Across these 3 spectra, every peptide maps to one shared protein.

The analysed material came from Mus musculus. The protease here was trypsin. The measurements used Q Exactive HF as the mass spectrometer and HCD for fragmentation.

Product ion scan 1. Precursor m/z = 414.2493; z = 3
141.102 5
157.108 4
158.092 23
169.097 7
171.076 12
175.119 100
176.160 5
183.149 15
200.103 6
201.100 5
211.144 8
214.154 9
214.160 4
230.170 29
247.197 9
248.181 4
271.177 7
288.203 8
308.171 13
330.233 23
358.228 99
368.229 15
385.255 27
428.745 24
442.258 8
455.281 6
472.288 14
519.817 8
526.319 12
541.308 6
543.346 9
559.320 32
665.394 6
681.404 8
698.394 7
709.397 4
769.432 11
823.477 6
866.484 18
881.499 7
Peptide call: [TMT6plex]-QPARSSPLR
How sure: 0.99
Ion assignments:
int PA-CO: 141.102
y1-H2O: 157.108
y1-NH3: 158.092
int PA: 169.097
y1: 175.119
int PL-CO: 183.149
int PL: 211.144
tag ion: 230.170
y2-NH3: 271.177
y2: 288.203
a1: 330.233
b1: 358.228
y3-NH3: 368.229
y3: 385.255
b6++: 428.745
y8++: 442.258
b2: 455.281
y4: 472.288
b3: 526.319
y5-H2O: 541.308
y5: 559.320
b4-NH3: 665.394
y6-NH3: 698.394
y7-NH3: 769.432
y8-NH3: 866.484

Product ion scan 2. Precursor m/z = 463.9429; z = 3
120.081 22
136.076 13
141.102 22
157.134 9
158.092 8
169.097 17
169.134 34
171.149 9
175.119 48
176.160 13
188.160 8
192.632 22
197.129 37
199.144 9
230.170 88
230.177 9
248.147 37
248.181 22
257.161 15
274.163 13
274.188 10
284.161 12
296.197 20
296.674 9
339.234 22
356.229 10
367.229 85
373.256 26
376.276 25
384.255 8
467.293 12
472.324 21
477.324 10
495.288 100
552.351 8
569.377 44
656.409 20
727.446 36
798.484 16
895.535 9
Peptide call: [TMT6plex]-HQPAASPVVVR
How sure: 0.99
Ion assignments:
int PA-CO: 141.102
y1-NH3: 158.092
int PA: 169.097
int PV-CO: 169.134
int VV-CO: 171.149
y1: 175.119
int PV: 197.129
int VV: 199.144
tag ion: 230.170
b2++: 248.147
y2-NH3: 257.161
y2: 274.188
int SPV: 284.161
int PVV: 296.197
b3++: 296.674
a1: 339.234
y3-NH3: 356.229
b1: 367.229
y3: 373.256
a2: 467.293
y4: 472.324
b2: 495.288
y5-NH3: 552.351
y5: 569.377
y6: 656.409
y7: 727.446
y8: 798.484
y9: 895.535

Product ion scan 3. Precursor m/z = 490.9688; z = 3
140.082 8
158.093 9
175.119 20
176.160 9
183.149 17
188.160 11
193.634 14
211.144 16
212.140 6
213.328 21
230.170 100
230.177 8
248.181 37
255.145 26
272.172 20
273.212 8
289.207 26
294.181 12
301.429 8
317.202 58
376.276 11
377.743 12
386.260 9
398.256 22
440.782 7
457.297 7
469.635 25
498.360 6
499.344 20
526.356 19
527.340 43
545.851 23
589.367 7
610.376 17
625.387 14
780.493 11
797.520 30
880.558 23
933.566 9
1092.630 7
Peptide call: [TMT6plex]-SPLM[Oxidation]PAK[TMT6plex]PR
How sure: 0.99
Ion assignments:
y1-NH3: 158.093
y1: 175.119
tag ion: 230.170
y2-NH3: 255.145
y2: 272.172
a1: 289.207
b1: 317.202
a2: 386.260
p-CH4SO+++: 469.635
a3: 499.344
int PAK[TMT6plex]: 526.356
b3: 527.340
b4-CH4SO: 610.376
y5-NH3: 780.493
y5: 797.520
y6-CH4SO: 880.558

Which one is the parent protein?
Myelin-associated oligodendrocyte basic protein (Mobp, Q9D2P8).

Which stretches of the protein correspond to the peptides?
HQPAASPVVVR (80-90), SPLMPAKPR (98-106), QPARSSPLR (145-153).

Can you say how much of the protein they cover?
29 of the 170 residues, or 17%.